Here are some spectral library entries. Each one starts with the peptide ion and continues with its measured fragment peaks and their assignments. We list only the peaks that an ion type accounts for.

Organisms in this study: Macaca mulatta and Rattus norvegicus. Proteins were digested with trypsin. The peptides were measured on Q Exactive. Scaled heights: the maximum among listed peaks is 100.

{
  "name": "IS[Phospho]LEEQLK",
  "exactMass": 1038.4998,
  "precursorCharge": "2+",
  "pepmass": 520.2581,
  "productMz": [84.045, 84.081, 86.097, 101.071, 102.055, 129.102, 130.086, 147.112, 183.112, 242.149, 259.091, 260.197, 372.175, 380.211, 388.253, 471.270, 517.297, 554.279, 628.328, 646.338, 759.417, 828.444],
  "rel_int": [6, 11, 100, 2, 3, 16, 6, 11, 11, 2, 4, 1, 1, 1, 5, 2, 6, 3, 2, 9, 2, 7],
  "assignment": ["imm E-18", "imm K-17", "imm L/I", "imm Q", "imm E", "y1-18", "y1-17", "y1", "b2-98", "QL internal", "EE internal", "y2", "LEE internal", "y6^2", "y3", "prec-98^2", "y4", "b5-98", "y5-18", "y5", "y6", "y7-98"]
}
Confidence in the match: almost certain

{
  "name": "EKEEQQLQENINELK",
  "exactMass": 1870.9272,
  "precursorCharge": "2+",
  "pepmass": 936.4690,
  "productMz": [129.102, 130.086, 147.112, 240.133, 260.196, 369.176, 387.187, 498.218, 503.277, 730.409, 859.453, 970.493, 987.505, 1100.593, 1228.658],
  "rel_int": [100, 15, 56, 68, 32, 22, 23, 21, 27, 31, 30, 19, 64, 29, 29],
  "assignment": ["y1-18", "y1-17", "y1", "b2-18", "y2", "b3-18", "b3", "b4-18", "y4", "y6", "y7", "y8-17", "y8", "y9", "y10"]
}
Confidence in the match: almost certain

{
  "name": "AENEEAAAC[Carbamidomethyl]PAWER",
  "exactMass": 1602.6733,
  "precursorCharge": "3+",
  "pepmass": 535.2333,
  "productMz": [133.043, 173.092, 175.119, 201.086, 329.666, 373.133, 490.239, 561.276, 644.250, 658.327, 698.260, 715.282, 818.359, 889.396],
  "rel_int": [37, 9, 24, 4, 8, 11, 15, 14, 5, 100, 10, 10, 12, 4],
  "assignment": ["imm C(cam)", "a2", "y1", "b2", "y5^2", "ENE internal", "y3", "y4", "b6", "y5", "b7-17", "b7", "y6", "y7"]
}
Confidence in the match: almost certain